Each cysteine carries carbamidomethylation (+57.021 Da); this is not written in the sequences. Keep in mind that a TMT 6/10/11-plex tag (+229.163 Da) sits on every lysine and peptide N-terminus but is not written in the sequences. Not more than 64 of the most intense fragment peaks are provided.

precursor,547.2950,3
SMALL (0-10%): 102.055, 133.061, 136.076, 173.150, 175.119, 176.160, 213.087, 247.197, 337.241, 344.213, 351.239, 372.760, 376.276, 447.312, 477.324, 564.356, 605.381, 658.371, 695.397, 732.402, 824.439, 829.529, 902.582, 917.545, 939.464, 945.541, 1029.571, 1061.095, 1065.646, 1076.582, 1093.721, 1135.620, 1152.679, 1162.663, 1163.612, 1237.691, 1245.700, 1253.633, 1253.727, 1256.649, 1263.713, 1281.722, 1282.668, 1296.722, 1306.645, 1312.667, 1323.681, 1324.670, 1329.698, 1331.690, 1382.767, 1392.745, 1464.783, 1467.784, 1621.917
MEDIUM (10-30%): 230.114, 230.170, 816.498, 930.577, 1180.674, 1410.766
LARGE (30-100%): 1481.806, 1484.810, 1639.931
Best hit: NKQTYSTEPN, 0.99
Elemental formula: C65[13C]8H116N16[15N]2O24; Calculated monoisotopic mass: 1638.8619 Da; Precursor error: +0.8 ppm; Explained intensity: 31%; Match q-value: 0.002; Taxon: Homo sapiens; Cleavage: one end was not made by the enzyme; Order not fixed by the main ion series: Y5-S6
Peak annotations:
immonium E: 102.055
y1: 133.061
immonium Y: 136.076
y2-NH3: 213.087
y2: 230.114
whole tag: 230.170
b1: 344.213
b2(2+): 351.239
b3: 829.529
a4: 902.582
b4: 930.577
a6: 1152.679
b6-H2O: 1162.663
b6: 1180.674
a7: 1253.727
b7-H2O: 1263.713
b7: 1281.722
a8: 1382.767
b8-H2O: 1392.745
b8: 1410.766

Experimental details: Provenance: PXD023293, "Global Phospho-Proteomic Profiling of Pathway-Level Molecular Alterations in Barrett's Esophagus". The sample material stems from Homo sapiens. Conditions of this sample: material: esophageal biopsy; multiplexed: Barrett's esophagus, paired adjacent normal and non-Barrett's control biopsies. Cleavage enzyme: trypsin. The instrument in this experiment was Q Exactive HF-X. Charge deconvolution was applied to those fragments whose charge was readable.